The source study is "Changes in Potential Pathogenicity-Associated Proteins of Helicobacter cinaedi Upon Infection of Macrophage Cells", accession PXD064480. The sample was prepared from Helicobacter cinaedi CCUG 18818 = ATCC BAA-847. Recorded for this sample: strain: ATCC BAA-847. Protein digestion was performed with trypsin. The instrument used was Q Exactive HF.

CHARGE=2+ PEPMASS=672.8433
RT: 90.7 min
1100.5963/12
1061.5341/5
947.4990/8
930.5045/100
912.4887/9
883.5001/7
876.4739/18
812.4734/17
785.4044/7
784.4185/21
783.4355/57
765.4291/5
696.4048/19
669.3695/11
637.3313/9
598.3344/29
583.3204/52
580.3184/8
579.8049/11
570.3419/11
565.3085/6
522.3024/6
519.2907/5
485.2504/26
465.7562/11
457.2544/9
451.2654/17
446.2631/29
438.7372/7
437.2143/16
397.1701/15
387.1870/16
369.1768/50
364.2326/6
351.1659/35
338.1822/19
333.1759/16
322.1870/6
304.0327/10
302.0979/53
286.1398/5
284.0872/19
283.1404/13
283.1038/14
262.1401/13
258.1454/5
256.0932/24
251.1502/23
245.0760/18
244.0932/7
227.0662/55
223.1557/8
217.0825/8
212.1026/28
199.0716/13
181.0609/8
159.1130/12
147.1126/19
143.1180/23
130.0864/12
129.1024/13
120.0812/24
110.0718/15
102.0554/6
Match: EN[Deamidated]GIFSIHLADK
Posterior probability: 0.95
Precursor error: -0.1 ppm
Share of listed intensity explained: 61%
Taxon: Helicobacter cinaedi
Neutral mass: 1343.672 Da
Residues whose order the peaks leave open: E1-N2
Labelled peaks: a1 102.0554; imm(H) 110.0718; imm(F) 120.0812; y1-18 129.1024; y1-17 130.0864; y1 147.1126; a2 217.0825; internal-IH-28 223.1557; b2-18 227.0662; b2 245.0760; internal-IH 251.1502; y2 262.1401; b3-18 284.0872; internal-N[Deamidated]GI 286.1398; b3 302.0979; internal-HLA 322.1870; y3 333.1759; internal-SIH 338.1822; internal-IHL 364.2326; b4-18 397.1701; internal-HLAD 437.2143; y4 446.2631; internal-SIHL 451.2654; y8(2+) 465.7562; internal-FSIH 485.2504; y9(2+) 522.3024; y5-18 565.3085; y5 583.3204; y6 696.4048; y7-18 765.4291; y7 783.4355; y8-18 912.4887; y8 930.5045